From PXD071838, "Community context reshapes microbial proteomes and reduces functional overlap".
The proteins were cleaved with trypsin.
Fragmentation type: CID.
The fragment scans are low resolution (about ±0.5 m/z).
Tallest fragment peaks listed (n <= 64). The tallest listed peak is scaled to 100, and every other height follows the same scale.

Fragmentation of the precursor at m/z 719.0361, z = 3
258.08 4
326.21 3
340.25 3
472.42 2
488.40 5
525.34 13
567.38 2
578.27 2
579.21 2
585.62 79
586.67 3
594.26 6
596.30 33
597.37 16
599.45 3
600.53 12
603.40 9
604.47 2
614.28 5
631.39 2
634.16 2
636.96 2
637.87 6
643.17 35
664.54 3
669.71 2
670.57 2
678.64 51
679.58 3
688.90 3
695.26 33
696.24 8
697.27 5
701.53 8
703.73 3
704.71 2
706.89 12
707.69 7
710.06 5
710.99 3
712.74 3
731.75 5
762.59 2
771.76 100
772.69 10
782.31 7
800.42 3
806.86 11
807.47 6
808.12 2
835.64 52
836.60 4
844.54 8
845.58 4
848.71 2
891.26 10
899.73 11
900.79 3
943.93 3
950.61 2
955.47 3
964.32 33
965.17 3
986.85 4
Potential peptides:
#1 EVEQGAVSADPEVLKDLAER: 0.99
Mods: none
Chemical formula: C91H151N25O35
Intensity explained: 76%
Bond coverage: 11 of 19
Protein: Isoleucine--tRNA ligase (ileS, A0A1M6B3W7)
Protein positions: 383-402
Organism: Butyrivibrio fibrisolvens
Precursor neutral mass: 2154.086 Da
Residues whose order the peaks leave open: E1-V2, V7-S8, A9-D10, P11-V13, L14-K15, A18-R20
Annotated peaks:
b3-H2O	340.25
y4	488.40
b5-H2O	525.34
y10++	585.62
b6-H2O	596.30
b6-H2O 13C	597.37
y5	603.40
y5 13C	604.47
b6	614.28
y11++ or y18+++	643.17
y12++	678.64
b7-H2O	695.26
b7-H2O 13C	696.24
y14++	771.76
b8	800.42
y15++	806.86
y16++	835.64
y7	844.54
y7 13C	845.58
b17++	891.26
y17++	899.73
y18++	964.32